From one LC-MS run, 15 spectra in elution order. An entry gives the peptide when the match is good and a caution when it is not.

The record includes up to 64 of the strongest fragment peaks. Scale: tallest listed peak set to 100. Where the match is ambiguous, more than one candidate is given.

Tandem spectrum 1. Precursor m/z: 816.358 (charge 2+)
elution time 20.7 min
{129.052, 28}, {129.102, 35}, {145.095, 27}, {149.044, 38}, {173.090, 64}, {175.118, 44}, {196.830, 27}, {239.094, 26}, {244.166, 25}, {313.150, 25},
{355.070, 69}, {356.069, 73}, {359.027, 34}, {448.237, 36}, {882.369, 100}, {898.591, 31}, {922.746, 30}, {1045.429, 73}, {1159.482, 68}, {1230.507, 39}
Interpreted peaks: 882.37 -> y9; 1045.43 -> y10; 1159.48 -> y11; 173.09 -> b2; 175.12 -> y1; 1230.51 -> y12; 145.10 -> a2; 313.15 -> b4-H2O
Putative peptide: TAASAANYGGYGGNSDR
Reliability: 0.90
Other candidates: none
Precursor neutral mass: 1630.701 Da

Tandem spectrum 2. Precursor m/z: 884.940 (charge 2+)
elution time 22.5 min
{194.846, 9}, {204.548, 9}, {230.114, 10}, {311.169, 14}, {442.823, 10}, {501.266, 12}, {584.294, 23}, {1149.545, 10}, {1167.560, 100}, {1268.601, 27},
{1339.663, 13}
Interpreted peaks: 1167.56 -> y11; 1268.60 -> b13; 584.29 -> y11²⁺; 311.17 -> b3-H2O; 1339.66 -> y13; 501.27 -> b5; 1149.55 -> y11-H2O; 230.11 -> b2
Putative peptide: QTVTATPPANEASPEQK
Reliability: 0.90
Other candidates: none
Precursor neutral mass: 1767.865 Da

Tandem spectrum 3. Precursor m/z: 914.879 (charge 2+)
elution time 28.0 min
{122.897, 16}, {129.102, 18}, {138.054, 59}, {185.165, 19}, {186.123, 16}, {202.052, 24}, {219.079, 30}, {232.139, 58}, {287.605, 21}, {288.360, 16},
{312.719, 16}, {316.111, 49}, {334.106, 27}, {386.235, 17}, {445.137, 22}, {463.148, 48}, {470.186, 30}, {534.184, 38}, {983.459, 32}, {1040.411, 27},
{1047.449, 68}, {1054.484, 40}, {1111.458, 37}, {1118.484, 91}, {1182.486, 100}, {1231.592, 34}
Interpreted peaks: 1182.49 -> y11; 232.14 -> y2; 316.11 -> internal-DEA; 463.15 -> b4; 534.18 -> b5; 219.08 -> b2; 470.19 -> b5-CH4SO; 1040.41 -> y9; 334.11 -> b3; 445.14 -> b4-H2O
Putative peptide: AM(+15.99)DEAIAAM(+31.99)NGMDLDGR
Reliability: 0.55
Other candidates: AM(+15.99)DEAIAAMNGM(+31.99)DLDGR [0.30]
The site of the modification is ambiguous.
Precursor neutral mass: 1827.743 Da

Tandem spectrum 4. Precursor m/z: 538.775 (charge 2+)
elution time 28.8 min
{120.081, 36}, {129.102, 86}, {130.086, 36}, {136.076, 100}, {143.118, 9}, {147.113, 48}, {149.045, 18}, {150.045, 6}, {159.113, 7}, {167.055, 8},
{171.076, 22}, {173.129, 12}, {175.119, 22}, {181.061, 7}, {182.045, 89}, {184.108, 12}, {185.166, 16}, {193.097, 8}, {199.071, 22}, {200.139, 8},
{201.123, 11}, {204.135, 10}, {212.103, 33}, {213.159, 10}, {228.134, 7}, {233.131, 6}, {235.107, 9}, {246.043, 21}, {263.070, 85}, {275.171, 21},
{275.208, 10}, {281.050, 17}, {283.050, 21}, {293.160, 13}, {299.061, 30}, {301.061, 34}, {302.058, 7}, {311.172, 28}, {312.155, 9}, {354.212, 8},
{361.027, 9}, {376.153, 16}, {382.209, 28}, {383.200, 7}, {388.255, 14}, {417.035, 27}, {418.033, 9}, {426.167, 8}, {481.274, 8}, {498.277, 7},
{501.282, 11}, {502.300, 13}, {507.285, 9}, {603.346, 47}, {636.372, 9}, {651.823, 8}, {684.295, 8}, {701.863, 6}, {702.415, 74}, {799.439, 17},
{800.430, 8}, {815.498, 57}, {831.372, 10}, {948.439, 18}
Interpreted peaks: 136.08 -> immonium Y; 129.10 -> y1-H2O; 147.11 -> y1; 130.09 -> y1-NH3; 120.08 -> immonium F; 948.44 -> y8; 831.37 -> b7; 684.30 -> b6
Putative peptide: KGGYYDFVK
Reliability: 0.65
Other candidates: KAMDDAGLQK [0.10]
Another sequence also explains some of the peaks.
Precursor neutral mass: 1075.535 Da

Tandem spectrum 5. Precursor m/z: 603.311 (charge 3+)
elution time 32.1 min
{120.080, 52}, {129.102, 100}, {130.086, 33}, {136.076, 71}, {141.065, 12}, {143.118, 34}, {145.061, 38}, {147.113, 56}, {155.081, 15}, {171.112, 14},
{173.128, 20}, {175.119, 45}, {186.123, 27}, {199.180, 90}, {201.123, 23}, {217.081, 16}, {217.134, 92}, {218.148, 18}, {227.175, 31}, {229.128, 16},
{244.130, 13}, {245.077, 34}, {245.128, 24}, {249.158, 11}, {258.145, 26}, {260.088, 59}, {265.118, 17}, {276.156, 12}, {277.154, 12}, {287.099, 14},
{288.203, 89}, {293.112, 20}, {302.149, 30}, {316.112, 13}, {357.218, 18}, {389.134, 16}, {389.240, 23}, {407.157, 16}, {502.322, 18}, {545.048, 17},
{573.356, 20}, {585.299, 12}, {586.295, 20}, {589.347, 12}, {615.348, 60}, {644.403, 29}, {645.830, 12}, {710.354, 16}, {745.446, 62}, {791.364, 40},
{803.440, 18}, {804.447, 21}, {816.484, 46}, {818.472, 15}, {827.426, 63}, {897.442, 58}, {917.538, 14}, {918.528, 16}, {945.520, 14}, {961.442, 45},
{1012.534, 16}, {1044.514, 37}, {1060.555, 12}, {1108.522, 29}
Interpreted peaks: 129.10 -> y1-H2O; 199.18 -> a2; 136.08 -> immonium Y; 827.43 -> y8; 615.35 -> y6; 147.11 -> y1; 130.09 -> y1-NH3; 227.18 -> b2; 201.12 -> y2-NH3; 218.15 -> y2; 1012.53 -> y10; 407.16 -> internal-YEN; 645.83 -> b11²⁺; 1060.56 -> b9-H2O
Putative peptide: ILYENYGKPDPSNVAK
Reliability: 0.90
Other candidates: none
Precursor neutral mass: 1806.911 Da

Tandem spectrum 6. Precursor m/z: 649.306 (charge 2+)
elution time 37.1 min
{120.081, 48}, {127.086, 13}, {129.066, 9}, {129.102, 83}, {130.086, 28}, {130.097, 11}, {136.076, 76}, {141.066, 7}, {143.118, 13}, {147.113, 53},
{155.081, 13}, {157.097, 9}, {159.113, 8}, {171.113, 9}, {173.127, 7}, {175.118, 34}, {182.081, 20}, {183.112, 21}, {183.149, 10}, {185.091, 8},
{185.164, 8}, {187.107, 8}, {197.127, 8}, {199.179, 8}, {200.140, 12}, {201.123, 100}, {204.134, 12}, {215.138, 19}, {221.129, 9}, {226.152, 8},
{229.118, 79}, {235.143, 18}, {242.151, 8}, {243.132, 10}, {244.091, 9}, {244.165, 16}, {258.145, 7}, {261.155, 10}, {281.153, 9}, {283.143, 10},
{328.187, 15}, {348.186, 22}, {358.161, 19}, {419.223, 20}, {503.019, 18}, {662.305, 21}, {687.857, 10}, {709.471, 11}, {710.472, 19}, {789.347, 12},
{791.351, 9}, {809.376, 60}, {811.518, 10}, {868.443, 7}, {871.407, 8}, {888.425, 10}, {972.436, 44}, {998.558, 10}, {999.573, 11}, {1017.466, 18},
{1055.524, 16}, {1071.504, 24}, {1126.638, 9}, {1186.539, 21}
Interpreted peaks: 136.08 -> immonium Y; 183.11 -> b2-NH3; 182.08 -> y1; 1017.47 -> b8; 789.35 -> b6; 200.14 -> b2; 888.43 -> b7; 281.15 -> y2; 871.41 -> b7-NH3
Putative peptide: KAEQW(+31.99)NVEVY
Reliability: 0.35
Other candidates: none
Precursor neutral mass: 1296.597 Da

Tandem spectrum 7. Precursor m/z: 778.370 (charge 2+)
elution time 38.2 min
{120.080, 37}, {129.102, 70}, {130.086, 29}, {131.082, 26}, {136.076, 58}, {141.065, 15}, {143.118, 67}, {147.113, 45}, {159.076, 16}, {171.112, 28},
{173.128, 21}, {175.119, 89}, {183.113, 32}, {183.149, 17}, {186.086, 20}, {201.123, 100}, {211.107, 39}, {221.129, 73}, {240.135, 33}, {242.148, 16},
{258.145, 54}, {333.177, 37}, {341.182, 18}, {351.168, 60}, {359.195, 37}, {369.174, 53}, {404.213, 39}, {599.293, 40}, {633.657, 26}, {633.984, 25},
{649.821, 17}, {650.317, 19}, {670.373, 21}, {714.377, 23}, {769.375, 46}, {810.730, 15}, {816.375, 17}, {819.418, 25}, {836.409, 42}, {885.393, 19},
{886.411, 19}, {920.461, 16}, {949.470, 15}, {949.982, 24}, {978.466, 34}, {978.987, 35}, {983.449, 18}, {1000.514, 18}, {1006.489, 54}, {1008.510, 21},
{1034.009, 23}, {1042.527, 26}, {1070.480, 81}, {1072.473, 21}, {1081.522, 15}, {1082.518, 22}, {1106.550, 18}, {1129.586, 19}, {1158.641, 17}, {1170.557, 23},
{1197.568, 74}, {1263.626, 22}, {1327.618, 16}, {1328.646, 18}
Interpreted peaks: 201.12 -> a2; 1070.48 -> y9; 129.10 -> y1-H2O; 258.15 -> a3; 1006.49 -> y9-CH4SO; 369.17 -> b4-H2O; 147.11 -> y1; 836.41 -> y7; 211.11 -> b2-H2O; 404.21 -> y4; 333.18 -> y3; 130.09 -> y1-NH3; 1263.63 -> y12-CH4SO; 983.45 -> y8; 242.15 -> internal-LAG; 1327.62 -> y12
Putative peptide: EVGTVSM(+15.99)EW(+3.99)LAGEK
Reliability: 0.85
Other candidates: none
Precursor neutral mass: 1554.725 Da

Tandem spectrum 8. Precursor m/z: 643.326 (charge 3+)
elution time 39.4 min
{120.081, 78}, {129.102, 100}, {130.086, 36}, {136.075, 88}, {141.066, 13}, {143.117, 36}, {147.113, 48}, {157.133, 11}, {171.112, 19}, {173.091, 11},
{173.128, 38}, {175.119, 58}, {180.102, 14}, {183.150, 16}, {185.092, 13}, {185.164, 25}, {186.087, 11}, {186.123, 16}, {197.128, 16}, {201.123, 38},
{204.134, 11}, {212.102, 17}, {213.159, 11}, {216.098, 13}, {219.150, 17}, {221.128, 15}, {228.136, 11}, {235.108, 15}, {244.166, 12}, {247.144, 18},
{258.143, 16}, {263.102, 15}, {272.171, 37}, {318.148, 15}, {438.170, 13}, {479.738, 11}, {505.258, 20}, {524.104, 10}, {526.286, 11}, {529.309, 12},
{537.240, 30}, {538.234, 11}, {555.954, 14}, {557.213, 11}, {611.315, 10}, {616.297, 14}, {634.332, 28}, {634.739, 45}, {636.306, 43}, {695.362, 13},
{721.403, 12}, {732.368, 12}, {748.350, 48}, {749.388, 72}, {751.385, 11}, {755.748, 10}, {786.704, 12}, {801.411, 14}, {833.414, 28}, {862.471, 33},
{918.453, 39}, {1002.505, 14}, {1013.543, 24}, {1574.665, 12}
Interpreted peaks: 129.10 -> y1-H2O; 749.39 -> b7; 147.11 -> y1; 748.35 -> y6; 636.31 -> b6; 918.45 -> y8; 130.09 -> y1-NH3; 862.47 -> b8; 537.24 -> b5; 505.26 -> y4; 258.14 -> y2-H2O; 318.15 -> internal-IM(+15.99)G; 616.30 -> y5-NH3; 438.17 -> b4; 732.37 -> b7-NH3; 186.09 -> b2
Putative peptide: NADHVVLIM(+15.99)GLDQTQEK at M+1
Reliability: 0.99
Other candidates: none
Precursor neutral mass: 1926.956 Da (M+1 peak)

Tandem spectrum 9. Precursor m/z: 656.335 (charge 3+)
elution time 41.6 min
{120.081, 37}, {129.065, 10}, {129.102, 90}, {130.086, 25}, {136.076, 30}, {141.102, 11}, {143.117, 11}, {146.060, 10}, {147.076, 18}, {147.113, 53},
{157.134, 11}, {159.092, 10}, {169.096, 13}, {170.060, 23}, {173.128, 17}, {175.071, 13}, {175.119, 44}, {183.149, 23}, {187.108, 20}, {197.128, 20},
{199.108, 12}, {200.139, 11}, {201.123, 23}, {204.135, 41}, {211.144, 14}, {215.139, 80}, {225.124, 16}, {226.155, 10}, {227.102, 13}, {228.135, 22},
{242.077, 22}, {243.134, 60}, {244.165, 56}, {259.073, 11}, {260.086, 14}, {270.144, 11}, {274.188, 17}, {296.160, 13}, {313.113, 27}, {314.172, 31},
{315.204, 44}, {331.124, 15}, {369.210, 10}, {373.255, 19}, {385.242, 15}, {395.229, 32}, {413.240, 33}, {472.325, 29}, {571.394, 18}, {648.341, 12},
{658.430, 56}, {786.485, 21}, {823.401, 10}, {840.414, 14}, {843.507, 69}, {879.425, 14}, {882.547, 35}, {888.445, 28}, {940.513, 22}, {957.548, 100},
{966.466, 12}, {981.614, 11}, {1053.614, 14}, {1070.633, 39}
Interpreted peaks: 129.10 -> y1-H2O; 147.11 -> y1; 204.14 -> y2; 888.45 -> b8; 130.09 -> y1-NH3; 187.11 -> y2-NH3; 147.08 -> a2; 840.41 -> y15²⁺; 879.43 -> y8; 175.07 -> b2; 966.47 -> y9; 270.14 -> b3-H2O; 159.09 -> immonium W
Putative peptide: SSLTDRIDISGQNSW(+3.99)VGK
Reliability: 0.35
Other candidates: none
Precursor neutral mass: 1965.983 Da

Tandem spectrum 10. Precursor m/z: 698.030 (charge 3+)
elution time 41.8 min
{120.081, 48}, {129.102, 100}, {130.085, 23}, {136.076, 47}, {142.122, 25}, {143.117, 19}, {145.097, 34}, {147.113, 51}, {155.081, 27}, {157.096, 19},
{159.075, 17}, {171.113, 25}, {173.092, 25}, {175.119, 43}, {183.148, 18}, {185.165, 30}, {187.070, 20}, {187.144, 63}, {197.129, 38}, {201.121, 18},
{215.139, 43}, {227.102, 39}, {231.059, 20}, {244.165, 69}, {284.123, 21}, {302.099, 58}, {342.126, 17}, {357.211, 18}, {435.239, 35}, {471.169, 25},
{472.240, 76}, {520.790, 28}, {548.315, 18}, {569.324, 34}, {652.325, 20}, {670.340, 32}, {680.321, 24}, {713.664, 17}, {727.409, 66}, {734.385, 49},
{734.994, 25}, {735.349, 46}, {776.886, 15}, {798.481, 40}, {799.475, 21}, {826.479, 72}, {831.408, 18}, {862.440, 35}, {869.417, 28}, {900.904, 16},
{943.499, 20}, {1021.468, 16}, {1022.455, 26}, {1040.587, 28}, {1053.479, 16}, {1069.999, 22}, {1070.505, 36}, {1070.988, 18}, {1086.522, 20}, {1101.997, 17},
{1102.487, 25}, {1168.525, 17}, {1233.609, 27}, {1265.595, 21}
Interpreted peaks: 129.10 -> y1-H2O; 826.48 -> b8; 244.17 -> y2; 727.41 -> b7; 147.11 -> y1; 136.08 -> immonium Y; 798.48 -> a8; 130.09 -> y1-NH3; 1265.60 -> y12; 831.41 -> y8
Putative peptide: GRLELSAVPSSYSSGQLDPK at M+1
Reliability: 0.85
Other candidates: none
Source protein: glucose-6-phosphate 1-epimerase (At5g57330, A0A178UC08)
Precursor neutral mass: 2091.068 Da (M+1 peak)

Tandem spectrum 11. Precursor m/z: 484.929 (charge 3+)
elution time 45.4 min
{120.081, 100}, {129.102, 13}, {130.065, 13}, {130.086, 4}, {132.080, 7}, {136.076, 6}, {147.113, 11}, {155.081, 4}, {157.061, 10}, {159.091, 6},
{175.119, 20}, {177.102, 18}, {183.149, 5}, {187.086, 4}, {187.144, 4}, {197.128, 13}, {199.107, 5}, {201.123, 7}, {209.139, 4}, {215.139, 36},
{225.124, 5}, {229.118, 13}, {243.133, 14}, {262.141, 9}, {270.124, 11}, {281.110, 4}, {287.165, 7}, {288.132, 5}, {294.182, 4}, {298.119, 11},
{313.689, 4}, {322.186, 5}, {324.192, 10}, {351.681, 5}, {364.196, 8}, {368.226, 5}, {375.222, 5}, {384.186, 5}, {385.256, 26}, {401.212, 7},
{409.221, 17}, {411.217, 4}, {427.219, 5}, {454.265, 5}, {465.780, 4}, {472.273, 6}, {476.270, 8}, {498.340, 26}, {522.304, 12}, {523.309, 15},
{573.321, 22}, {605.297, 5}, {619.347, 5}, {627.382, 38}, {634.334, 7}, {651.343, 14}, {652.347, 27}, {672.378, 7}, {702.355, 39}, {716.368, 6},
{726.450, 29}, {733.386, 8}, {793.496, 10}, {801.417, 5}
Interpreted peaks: 120.08 -> immonium F; 573.32 -> y5; 129.10 -> y1-H2O; 147.11 -> y1; 262.14 -> y2; 733.39 -> b6; 476.27 -> y4; 287.17 -> y5²⁺; 716.37 -> b6-NH3; 472.27 -> b4; 375.22 -> y3; 427.22 -> internal-PTID; 454.27 -> b4-H2O; 619.35 -> b5; 130.09 -> y1-NH3
Putative peptide: KEITFNFPTIDK
Reliability: 0.99
Other candidates: none
Source protein: Ribulose bisphosphate carboxylase large chain (rbcL, O03042)
Precursor neutral mass: 1451.765 Da

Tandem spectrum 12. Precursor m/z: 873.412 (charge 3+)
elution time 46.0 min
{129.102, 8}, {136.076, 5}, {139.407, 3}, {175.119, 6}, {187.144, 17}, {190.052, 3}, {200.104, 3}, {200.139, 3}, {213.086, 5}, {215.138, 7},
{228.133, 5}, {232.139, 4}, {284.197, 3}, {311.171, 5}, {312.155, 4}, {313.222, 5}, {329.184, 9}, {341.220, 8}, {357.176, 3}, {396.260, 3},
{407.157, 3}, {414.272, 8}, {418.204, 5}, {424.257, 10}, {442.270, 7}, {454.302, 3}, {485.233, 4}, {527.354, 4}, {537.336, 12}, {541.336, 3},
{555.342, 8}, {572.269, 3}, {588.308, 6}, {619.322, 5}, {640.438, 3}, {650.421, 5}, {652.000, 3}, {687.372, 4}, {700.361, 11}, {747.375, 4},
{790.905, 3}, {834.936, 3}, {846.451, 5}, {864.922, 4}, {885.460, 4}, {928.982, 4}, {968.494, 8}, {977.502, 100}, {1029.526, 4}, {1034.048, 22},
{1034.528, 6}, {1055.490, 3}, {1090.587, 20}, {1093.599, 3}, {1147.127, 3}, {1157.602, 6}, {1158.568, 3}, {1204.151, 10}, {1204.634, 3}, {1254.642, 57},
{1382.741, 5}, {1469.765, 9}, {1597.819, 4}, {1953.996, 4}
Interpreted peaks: 175.12 -> y1; 1157.60 -> y10; 136.08 -> immonium Y; 846.45 -> y7; 619.32 -> y5; 747.38 -> y6; 1093.60 -> y10-CH4SO; 1055.49 -> b9; 200.10 -> b2
Putative peptide: AQEEM(+31.99)AHLLYGADPDVVQPM(+15.99)TVR
Reliability: 0.35
Other candidates: none
Precursor neutral mass: 2617.214 Da

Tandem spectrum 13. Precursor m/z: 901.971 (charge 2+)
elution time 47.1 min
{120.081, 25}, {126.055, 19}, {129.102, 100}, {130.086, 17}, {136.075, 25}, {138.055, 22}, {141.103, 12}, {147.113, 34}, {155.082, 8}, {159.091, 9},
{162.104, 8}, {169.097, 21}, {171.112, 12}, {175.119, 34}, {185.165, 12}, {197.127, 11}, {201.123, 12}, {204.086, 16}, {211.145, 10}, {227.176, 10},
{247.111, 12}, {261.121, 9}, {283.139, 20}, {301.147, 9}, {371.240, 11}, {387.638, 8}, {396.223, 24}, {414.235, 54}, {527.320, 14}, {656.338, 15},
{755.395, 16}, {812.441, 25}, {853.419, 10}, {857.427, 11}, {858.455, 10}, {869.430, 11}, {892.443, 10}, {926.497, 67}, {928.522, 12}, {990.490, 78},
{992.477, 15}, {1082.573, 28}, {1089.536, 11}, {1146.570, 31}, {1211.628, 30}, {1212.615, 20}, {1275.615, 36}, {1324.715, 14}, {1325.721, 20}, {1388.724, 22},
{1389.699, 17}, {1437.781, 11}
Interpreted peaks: 990.49 -> y8; 926.50 -> y8-CH4SO; 414.24 -> b4; 1275.62 -> y11; 175.12 -> y1; 1146.57 -> y10; 1211.63 -> y11-CH4SO; 812.44 -> b8; 396.22 -> b4-H2O; 1388.72 -> y12; 283.14 -> b3-H2O; 1325.72 -> y12-CH4SO M+1; 1324.72 -> y12-CH4SO; 527.32 -> b5; 371.24 -> y3-CH4SO; 301.15 -> b3
Putative peptide: GDKLIEGVPETLDM(+15.99)LR at M+1
Reliability: 0.85
Other candidates: none
Precursor neutral mass: 1801.927 Da (M+1 peak)

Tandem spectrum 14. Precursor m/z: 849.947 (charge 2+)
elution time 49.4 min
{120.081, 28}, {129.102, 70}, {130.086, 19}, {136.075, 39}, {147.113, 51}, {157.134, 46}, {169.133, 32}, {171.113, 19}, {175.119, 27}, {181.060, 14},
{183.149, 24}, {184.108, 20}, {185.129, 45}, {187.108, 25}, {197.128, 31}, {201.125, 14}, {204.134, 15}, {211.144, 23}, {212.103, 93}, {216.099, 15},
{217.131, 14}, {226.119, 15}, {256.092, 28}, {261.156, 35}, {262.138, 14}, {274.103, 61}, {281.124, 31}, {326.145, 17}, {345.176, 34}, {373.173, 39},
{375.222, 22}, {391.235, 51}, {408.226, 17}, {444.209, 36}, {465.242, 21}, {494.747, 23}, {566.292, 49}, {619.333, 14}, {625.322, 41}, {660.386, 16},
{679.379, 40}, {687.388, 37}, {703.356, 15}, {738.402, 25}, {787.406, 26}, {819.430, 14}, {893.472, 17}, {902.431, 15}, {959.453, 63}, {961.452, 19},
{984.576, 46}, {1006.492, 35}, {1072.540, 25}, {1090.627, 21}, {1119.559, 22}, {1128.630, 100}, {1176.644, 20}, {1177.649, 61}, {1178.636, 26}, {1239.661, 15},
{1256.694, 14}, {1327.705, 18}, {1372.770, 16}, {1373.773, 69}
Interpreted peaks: 212.10 -> b3; 129.10 -> y1-H2O; 1373.77 -> y13; 1177.65 -> y11; 147.11 -> y1; 687.39 -> y13²⁺; 375.22 -> y3; 184.11 -> a3; 130.09 -> y1-NH3; 408.23 -> internal-PNPV; 326.15 -> b4; 660.39 -> y6; 262.14 -> y2
Putative peptide: GGPNPVSN(+0.98)TTLATILDK
Reliability: 0.70
Other candidates: none
Precursor neutral mass: 1697.879 Da

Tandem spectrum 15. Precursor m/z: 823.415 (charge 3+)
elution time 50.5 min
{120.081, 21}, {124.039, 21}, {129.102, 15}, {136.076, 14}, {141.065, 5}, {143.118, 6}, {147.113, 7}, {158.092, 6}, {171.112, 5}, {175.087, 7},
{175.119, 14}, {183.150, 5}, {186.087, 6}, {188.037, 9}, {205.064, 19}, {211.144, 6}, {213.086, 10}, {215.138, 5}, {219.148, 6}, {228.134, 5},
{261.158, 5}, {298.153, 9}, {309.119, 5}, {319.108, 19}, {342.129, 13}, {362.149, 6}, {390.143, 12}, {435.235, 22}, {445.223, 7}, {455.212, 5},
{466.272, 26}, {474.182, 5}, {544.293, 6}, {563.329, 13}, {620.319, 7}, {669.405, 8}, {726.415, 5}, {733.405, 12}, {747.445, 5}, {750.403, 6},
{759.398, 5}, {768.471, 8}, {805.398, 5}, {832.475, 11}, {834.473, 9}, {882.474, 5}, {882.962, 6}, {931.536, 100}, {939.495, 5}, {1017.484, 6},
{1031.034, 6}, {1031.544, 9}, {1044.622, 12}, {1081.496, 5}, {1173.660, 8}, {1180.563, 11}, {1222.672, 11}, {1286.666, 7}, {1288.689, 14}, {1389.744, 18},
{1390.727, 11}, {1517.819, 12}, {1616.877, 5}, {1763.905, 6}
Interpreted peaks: 931.54 -> y8; 466.27 -> y8²⁺; 435.24 -> y3; 120.08 -> immonium F; 1389.74 -> y12; 136.08 -> immonium Y; 1288.69 -> y11; 175.12 -> y1; 563.33 -> y4; 1517.82 -> y13; 1044.62 -> y9; 1180.56 -> b10; 834.47 -> y7; 1173.66 -> y10; 211.14 -> internal-IP; 158.09 -> y1-NH3; 186.09 -> internal-NA; 1017.48 -> b18²⁺; 750.40 -> y13-H2O²⁺; 1763.91 -> y15; 228.13 -> internal-VQ; 261.16 -> internal-LF; 882.47 -> y15²⁺; 183.15 -> internal-IP-CO; 759.40 -> y13²⁺; 474.18 -> internal-QTDE; 455.21 -> internal-DEIP; 747.45 -> y6; 1616.88 -> y14
Putative peptide: GMNAW(+31.99)LFVQTDEIPSAIKPYR
Reliability: 0.55
Other candidates: GM(+31.99)NAWLFVQTDEIPSAIKPYR [0.30]
The site of the modification is ambiguous.
Precursor neutral mass: 2467.223 Da

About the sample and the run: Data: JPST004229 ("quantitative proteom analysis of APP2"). Origin (species): Arabidopsis thaliana. The protease here was trypsin. The fragmentation method was HCD, and the measurements were made on Orbitrap Exploris 480.